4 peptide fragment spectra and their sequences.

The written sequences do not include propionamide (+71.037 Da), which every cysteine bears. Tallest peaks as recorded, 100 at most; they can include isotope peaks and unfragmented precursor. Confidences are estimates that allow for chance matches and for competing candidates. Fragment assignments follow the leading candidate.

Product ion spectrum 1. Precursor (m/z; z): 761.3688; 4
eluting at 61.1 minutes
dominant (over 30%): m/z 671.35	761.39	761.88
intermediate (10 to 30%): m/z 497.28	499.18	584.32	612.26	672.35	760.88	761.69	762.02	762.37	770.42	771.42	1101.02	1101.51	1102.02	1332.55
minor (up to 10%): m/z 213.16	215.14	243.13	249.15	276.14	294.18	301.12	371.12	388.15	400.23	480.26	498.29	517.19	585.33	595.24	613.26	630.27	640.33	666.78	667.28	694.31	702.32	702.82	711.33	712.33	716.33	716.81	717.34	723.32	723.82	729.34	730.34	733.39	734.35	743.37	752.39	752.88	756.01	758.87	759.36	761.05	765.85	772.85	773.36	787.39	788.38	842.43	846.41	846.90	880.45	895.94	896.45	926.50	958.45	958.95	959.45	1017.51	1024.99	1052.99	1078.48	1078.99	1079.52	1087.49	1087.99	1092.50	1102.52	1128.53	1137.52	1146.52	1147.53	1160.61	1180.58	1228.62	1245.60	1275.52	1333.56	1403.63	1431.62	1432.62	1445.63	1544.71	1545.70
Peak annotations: {"400.23": "y3", "497.28": "y4", "249.15": "y4^2+", "584.32": "y5", "671.35": "y6", "770.42": "y7", "926.50": "y9", "958.45": "y18^2+", "1101.02": "y21^2+", "734.35": "y21^3+", "517.19": "b5", "630.27": "b6", "729.34": "b7", "842.43": "b8", "1087.49": "b21^2+", "480.26": "y4-NH3", "1092.50": "y21-NH3^2+", "371.12": "b4-H2O", "499.18": "b5-H2O", "612.26": "b6-H2O", "711.33": "b7-H2O", "758.87": "b15-NH3^2+", "1078.48": "b21-H2O^2+", "213.16": "LV internal", "301.12": "DGQ internal", "388.15": "SDGQ internal", "498.29": "y4 isotope", "613.26": "b6-H2O isotope", "672.35": "y6 isotope", "730.34": "b7 isotope", "771.42": "y7 isotope", "958.95": "y18^2+ isotope", "959.45": "y18^2+ 2nd isotope", "1087.99": "b21^2+ isotope", "1101.51": "y21^2+ isotope", "1102.02": "y21^2+ 2nd isotope", "1102.52": "y21^2+ 3rd isotope"}
Shortlist:
1. ESDGQLVLPSTPAHTHSDEDGVVSSPPQR - 0.90
Mass error: +4.4 ppm
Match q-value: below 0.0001

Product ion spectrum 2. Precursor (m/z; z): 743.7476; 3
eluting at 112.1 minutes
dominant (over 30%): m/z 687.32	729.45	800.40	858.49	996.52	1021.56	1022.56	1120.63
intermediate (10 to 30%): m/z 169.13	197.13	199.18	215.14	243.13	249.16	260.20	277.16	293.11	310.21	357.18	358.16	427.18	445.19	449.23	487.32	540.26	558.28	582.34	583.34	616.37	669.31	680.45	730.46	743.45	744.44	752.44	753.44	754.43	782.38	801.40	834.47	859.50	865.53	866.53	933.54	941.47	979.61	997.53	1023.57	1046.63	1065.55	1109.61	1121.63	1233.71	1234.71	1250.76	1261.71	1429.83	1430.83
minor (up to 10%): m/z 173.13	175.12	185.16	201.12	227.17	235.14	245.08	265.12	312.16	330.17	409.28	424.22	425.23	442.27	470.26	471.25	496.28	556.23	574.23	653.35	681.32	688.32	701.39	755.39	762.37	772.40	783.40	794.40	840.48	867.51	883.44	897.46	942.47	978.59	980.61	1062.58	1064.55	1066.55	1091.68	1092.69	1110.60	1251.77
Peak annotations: {"175.12": "y1", "681.32": "y5", "794.40": "y6", "941.47": "y7", "1062.58": "b11", "942.47": "y7 isotope"}
Shortlist:
1. IPEIPADVVGALLFLEDYVR - 0.90
Mass error: +5.2 ppm
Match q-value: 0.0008

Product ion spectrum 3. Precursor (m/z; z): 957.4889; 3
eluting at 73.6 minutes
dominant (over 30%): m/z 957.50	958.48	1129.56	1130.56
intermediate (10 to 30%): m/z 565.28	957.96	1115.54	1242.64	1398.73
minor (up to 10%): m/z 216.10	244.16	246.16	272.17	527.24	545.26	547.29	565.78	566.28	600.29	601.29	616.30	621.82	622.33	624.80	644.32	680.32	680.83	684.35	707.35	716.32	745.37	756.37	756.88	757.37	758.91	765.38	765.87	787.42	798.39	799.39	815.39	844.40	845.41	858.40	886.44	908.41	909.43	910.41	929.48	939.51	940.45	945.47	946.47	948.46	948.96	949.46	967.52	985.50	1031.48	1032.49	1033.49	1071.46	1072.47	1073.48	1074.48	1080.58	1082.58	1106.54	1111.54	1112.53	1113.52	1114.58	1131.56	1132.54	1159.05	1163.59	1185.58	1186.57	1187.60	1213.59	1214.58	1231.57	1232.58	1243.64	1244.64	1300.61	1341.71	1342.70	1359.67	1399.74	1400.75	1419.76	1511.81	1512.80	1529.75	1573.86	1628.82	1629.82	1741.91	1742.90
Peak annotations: {"272.17": "y2", "547.29": "y4", "684.35": "y5", "798.39": "y6", "945.47": "y7", "1032.49": "y8", "1129.56": "y9", "565.28": "y9^2+", "1242.64": "y10", "621.82": "y10^2+", "1341.71": "y11", "1398.73": "y12", "1511.81": "y13", "1163.59": "y20^2+", "545.26": "b5", "644.32": "b6", "1231.57": "b11", "616.30": "b11^2+", "1359.67": "b12", "680.32": "b12^2+", "1529.75": "b14", "765.38": "b14^2+", "1628.82": "b15", "1741.91": "b16", "1111.54": "y9-H2O", "1112.53": "y9-NH3", "527.24": "b5-H2O", "1213.59": "b11-H2O", "756.37": "b14-H2O^2+", "565.78": "y9^2+ isotope", "566.28": "y9^2+ 2nd isotope", "622.33": "y10^2+ isotope", "680.83": "b12^2+ isotope", "756.88": "b14-H2O^2+ isotope", "765.87": "b14^2+ isotope", "799.39": "y6 isotope", "946.47": "y7 isotope", "1033.49": "y8 isotope", "1113.52": "y9-NH3 isotope", "1130.56": "y9 isotope", "1131.56": "y9 2nd isotope", "1232.58": "b11 isotope", "1243.64": "y10 isotope", "1244.64": "y10 2nd isotope", "1342.70": "y11 isotope", "1399.74": "y12 isotope", "1400.75": "y12 2nd isotope", "1629.82": "b15 isotope", "1742.90": "b16 isotope"}
Shortlist:
1. LSNTEVSKEDQQLGVIPSFNHFQPR - 0.99
Mass error: +3.1 ppm
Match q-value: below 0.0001

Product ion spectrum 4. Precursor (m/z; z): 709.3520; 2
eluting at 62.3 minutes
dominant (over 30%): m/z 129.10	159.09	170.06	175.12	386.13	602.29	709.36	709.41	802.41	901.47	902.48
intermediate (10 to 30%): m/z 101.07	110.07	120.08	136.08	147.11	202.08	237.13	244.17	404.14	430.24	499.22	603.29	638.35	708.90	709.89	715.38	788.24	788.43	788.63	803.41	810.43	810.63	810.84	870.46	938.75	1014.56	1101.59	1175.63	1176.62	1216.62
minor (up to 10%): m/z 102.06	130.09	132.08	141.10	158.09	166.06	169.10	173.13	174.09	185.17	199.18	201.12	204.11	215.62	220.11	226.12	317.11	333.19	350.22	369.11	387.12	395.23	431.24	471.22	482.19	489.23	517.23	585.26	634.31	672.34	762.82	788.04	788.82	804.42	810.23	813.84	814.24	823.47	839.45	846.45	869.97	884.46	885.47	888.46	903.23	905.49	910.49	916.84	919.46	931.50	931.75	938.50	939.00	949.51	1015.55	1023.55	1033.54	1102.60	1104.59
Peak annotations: {"175.12": "y1", "602.29": "y5", "715.38": "y6", "802.41": "y7", "901.47": "y8", "1014.56": "y9", "1101.59": "y10", "1216.62": "y11", "202.08": "b2", "317.11": "b3", "404.14": "b4", "517.23": "b5", "158.09": "y1-NH3", "585.26": "y5-NH3", "386.13": "b4-H2O", "499.22": "b5-H2O", "174.09": "a2", "489.23": "a5", "709.36": "parent^2+", "173.13": "SI-CO internal", "201.12": "SI internal", "226.12": "PQ internal", "101.07": "imm Q", "603.29": "y5 isotope", "803.41": "y7 isotope", "804.42": "y7 2nd isotope", "902.48": "y8 isotope", "1102.60": "y10 isotope"}
Shortlist:
1. NSDSIVSLPQSDR - 0.99
Mass error: +3.5 ppm
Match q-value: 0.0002

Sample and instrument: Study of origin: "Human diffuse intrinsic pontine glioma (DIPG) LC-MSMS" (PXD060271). Taxon: Homo sapiens. The digestion used trypsin. The measurements used Q Exactive HF as the mass spectrometer and HCD for fragmentation.